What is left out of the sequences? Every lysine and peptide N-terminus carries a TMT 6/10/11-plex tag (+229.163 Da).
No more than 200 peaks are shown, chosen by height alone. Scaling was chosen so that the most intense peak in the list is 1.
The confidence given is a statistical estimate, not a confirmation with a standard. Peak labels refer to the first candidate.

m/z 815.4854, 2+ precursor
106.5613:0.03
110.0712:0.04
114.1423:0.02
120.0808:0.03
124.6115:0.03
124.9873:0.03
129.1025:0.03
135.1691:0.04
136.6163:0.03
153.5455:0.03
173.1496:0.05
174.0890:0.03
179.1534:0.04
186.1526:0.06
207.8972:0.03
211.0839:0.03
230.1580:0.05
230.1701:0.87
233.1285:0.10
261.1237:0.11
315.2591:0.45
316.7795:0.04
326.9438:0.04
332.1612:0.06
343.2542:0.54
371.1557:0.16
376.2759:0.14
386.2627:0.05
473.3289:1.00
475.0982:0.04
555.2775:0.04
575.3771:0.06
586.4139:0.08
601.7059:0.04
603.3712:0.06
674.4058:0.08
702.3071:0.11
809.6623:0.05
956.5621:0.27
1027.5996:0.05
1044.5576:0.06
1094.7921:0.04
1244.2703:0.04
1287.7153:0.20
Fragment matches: 230.17 -> whole tag, 233.13 -> internal PY-CO, 261.12 -> internal PY, 315.26 -> a1, 332.16 -> internal PYA, 343.25 -> b1, 371.16 -> internal PSGE, 376.28 -> y1, 473.33 -> y2, 575.38 -> a3, 586.41 -> y3, 603.37 -> b3, 674.41 -> b4, 956.56 -> y7, 1027.60 -> y8, 1044.56 -> b8, 1287.72 -> y10
Assignment: IPYAPSGEIPK
Conf.: high, 99%
Alternatives: none
Molecular formula: C71[13C]8H126N14[15N]2O20
Monoisotopic mass: 1628.9543 Da
Error: +1.2 ppm
Cleavages seen: 6 of 10
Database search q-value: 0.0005
Protein: UDP-glucose 6-dehydrogenase (UGDH, A0A8P0NW90)
Position in protein: 516-526
Organism: Canis lupus
Precursor neutral mass: 1628.956 Da
Order not shown by the fragments: P2-Y3, P5-E8

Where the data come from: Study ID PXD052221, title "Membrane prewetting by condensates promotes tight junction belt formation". Species of origin: Canis lupus familiaris. Sample details: strain: MDCK-II. Cleavage enzyme: trypsin. The instrument in this experiment was Orbitrap Fusion Lumos.